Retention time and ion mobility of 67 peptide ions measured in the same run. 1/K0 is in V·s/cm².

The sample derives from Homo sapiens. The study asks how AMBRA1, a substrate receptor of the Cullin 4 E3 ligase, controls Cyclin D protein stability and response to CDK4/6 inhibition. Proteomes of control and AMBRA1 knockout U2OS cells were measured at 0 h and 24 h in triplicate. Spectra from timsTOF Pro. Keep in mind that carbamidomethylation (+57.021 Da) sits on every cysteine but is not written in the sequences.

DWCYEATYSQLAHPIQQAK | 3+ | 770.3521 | 22.5 min | 1.033
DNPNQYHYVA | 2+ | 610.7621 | 10.1 min | 0.904
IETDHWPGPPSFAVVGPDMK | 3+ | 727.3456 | 25.7 min | 0.916
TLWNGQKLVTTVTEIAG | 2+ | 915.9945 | 29.3 min | 1.146
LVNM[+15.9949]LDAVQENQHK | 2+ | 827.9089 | 11.2 min | 1.108
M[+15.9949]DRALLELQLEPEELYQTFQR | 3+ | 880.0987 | 32.2 min | 1.010
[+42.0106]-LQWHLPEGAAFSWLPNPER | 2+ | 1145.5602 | 28.4 min | 1.261
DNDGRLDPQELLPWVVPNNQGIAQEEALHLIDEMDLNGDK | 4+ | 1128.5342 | 40.0 min | 1.002
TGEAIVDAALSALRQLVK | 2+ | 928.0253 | 42.3 min | 1.246
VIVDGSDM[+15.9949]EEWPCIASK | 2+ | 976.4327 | 21.0 min | 1.162
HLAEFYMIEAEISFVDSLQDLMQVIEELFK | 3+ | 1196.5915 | 47.4 min | 1.167
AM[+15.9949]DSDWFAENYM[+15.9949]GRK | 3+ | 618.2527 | 16.3 min | 0.907
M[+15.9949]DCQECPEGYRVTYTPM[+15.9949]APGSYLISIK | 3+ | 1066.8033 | 24.7 min | 1.066
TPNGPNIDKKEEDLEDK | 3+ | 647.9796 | 9.1 min | 0.898
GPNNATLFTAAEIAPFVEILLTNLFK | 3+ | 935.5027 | 47.2 min | 1.176
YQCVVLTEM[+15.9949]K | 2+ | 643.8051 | 12.9 min | 0.966
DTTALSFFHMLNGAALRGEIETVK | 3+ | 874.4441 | 33.6 min | 1.107
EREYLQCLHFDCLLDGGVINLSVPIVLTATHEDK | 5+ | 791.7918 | 37.2 min | 1.013
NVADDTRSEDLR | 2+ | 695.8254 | 6.2 min | 1.007
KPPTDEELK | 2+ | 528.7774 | 1.1 min | 0.878
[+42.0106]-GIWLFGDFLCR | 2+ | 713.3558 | 35.6 min | 1.020
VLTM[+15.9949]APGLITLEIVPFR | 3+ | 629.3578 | 35.7 min | 0.957
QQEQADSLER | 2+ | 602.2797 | 2.2 min | 0.900
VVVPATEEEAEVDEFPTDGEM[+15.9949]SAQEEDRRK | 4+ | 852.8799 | 18.7 min | 1.025
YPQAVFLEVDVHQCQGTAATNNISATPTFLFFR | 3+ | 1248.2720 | 35.5 min | 1.161
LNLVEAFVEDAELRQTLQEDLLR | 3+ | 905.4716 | 40.2 min | 1.010
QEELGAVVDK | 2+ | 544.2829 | 12.7 min | 0.875
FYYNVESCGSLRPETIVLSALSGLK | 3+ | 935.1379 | 36.2 min | 1.045
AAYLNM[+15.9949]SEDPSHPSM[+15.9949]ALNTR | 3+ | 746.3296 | 13.2 min | 0.925
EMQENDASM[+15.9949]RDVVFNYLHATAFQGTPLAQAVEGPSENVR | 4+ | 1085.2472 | 34.4 min | 1.002
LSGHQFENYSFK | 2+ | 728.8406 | 14.6 min | 0.983
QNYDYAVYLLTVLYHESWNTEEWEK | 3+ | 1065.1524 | 41.1 min | 1.101
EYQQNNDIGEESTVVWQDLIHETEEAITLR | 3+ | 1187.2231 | 41.3 min | 1.170
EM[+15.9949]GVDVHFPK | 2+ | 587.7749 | 13.9 min | 0.913
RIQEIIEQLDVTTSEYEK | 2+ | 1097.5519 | 25.8 min | 1.245
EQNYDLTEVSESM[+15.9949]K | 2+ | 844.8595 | 13.7 min | 1.071
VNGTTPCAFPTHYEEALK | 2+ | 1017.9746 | 18.4 min | 1.206
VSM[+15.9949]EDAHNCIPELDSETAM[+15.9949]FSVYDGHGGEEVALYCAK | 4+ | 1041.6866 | 24.9 min | 1.197
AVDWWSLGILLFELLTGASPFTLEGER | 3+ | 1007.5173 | 47.3 min | 1.069
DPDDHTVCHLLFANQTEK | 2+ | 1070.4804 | 19.0 min | 1.202
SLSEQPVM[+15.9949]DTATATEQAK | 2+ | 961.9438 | 11.8 min | 1.146
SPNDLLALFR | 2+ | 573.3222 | 29.7 min | 0.902
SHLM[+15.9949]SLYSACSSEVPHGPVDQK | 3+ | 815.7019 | 15.7 min | 0.969
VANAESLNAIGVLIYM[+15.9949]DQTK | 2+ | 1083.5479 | 29.3 min | 1.230
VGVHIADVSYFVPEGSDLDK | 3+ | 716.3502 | 25.4 min | 0.909
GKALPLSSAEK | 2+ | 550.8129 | 12.7 min | 0.900
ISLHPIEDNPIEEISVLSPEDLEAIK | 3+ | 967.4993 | 34.9 min | 1.094
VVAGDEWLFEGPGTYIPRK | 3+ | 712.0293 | 26.3 min | 0.977
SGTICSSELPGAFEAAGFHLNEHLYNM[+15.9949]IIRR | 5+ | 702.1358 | 28.9 min | 0.941
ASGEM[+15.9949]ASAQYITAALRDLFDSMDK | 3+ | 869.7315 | 40.5 min | 1.102
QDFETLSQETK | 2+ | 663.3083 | 12.6 min | 0.970
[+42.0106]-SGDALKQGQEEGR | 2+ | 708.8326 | 6.4 min | 1.002
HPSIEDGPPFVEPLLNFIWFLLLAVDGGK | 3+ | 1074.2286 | 47.3 min | 1.075
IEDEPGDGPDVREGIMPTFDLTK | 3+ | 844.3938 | 24.6 min | 0.961
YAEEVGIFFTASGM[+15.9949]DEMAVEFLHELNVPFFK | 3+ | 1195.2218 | 46.4 min | 1.161
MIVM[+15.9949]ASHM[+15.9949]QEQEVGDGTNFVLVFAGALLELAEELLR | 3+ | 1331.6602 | 47.3 min | 1.216
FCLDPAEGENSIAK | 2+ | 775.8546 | 19.0 min | 1.037
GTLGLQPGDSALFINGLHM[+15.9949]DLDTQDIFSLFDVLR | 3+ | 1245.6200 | 44.6 min | 1.189
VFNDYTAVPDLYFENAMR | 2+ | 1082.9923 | 30.4 min | 1.235
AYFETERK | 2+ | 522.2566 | 4.9 min | 0.860
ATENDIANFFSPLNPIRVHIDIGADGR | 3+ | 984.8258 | 33.3 min | 1.063
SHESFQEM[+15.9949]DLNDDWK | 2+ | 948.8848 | 15.4 min | 1.115
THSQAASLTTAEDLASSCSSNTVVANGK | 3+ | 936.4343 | 18.2 min | 1.040
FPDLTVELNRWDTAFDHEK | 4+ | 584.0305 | 29.6 min | 0.861
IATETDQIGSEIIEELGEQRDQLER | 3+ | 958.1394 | 30.9 min | 1.092
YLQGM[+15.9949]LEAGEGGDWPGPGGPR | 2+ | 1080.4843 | 20.5 min | 1.187
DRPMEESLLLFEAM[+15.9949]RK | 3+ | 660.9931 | 23.0 min | 0.958